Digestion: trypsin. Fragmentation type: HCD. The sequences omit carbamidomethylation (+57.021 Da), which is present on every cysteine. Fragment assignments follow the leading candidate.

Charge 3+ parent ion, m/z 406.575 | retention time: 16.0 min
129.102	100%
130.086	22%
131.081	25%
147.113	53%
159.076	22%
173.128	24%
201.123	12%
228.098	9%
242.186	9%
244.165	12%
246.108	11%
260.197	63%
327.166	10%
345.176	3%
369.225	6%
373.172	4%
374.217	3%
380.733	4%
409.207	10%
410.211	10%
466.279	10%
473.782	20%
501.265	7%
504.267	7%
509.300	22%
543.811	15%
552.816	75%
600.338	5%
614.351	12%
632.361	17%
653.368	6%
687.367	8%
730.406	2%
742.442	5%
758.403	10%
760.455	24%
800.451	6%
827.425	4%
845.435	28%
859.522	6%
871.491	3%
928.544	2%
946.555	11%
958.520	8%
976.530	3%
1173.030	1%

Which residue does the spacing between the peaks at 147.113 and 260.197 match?
A residue mass of 113.084, that of leucine or isoleucine (L/I), matches the observed gap of 113.084.

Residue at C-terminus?
Lysine [K].

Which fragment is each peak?
147.11 is y1; 260.20 is y2; 504.27 is y4; 632.36 is y5; 760.46 is y6; 380.73 is y6^2; 859.52 is y7; 946.56 is y8; 473.78 is y8^2; 509.30 is y9^2; 552.82 is y10^2; 201.12 is b2; 958.52 is b9; 129.10 is y1-18; 130.09 is y1-17; 242.19 is y2-18; 614.35 is y5-18; 742.44 is y6-18; 928.54 is y8-18; 543.81 is y10-18^2; 173.13 is a2; 244.17 is a3; 131.08 is internal SA-28; 159.08 is internal SA; 228.10 is internal SAS-18; 246.11 is internal SAS; 345.18 is internal SASV; 373.17 is internal KED; 501.27 is internal KKED

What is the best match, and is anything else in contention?
LSASVKKEDLK
Posterior probability: 0.99
Other contenders: none

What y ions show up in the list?
y1, y2, y4, y5, y6, y7, y8, y9 and y10.